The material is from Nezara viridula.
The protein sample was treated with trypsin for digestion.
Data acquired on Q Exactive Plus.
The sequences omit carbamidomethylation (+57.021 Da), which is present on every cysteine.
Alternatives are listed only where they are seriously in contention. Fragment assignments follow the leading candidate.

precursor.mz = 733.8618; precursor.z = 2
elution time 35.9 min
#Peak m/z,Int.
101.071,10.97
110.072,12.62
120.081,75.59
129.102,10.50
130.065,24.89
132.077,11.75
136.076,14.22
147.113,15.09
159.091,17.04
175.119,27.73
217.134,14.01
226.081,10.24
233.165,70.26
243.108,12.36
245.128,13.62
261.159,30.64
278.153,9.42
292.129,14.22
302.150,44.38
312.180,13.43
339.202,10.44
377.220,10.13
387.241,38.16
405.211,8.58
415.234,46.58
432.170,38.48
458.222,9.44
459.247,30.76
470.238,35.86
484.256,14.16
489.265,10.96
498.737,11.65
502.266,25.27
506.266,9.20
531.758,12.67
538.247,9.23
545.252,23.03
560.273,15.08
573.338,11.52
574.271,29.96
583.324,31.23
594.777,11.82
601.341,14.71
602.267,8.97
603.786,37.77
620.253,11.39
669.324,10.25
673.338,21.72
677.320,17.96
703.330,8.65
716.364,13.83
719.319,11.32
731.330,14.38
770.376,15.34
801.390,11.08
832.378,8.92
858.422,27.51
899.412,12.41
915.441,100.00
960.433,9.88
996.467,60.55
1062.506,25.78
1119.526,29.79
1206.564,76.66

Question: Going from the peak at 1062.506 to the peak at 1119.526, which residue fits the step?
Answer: For a gap of 57.020, the match is glycine (G), with residue mass 57.021.

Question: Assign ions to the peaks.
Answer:
ion	m/z
y1	175.119
y2	312.180
y3	459.247
y4	574.271
y5	673.338
y6	801.390
y7	858.422
y8	915.441
y8(2+)	458.222
y9	1062.506
y9(2+)	531.758
y10	1119.526
y10(2+)	560.273
y11	1206.564
y11(2+)	603.786
y12(2+)	677.320
b2	261.159
b4	405.211
y11-18(2+)	594.777
a2	233.165
a4	377.220
internal GGQ	243.108
internal FSG	292.129
imm Q	101.071
imm H	110.072
imm F	120.081

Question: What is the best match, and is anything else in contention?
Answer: LFSGFGGQVDFHR
How sure: 0.99

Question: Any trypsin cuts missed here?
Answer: None were missed.

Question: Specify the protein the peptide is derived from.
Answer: Acetyl-CoA hydrolase (NEZAVI_LOCUS13281, A0A9P0HMW4), residues 377 to 389.

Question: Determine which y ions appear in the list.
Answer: y1, y2, y3, y4, y5, y6, y7, y8, y9, y10, y11 and y12.

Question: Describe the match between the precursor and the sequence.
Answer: The computed m/z is 733.8624; the error is therefore -0.8 ppm.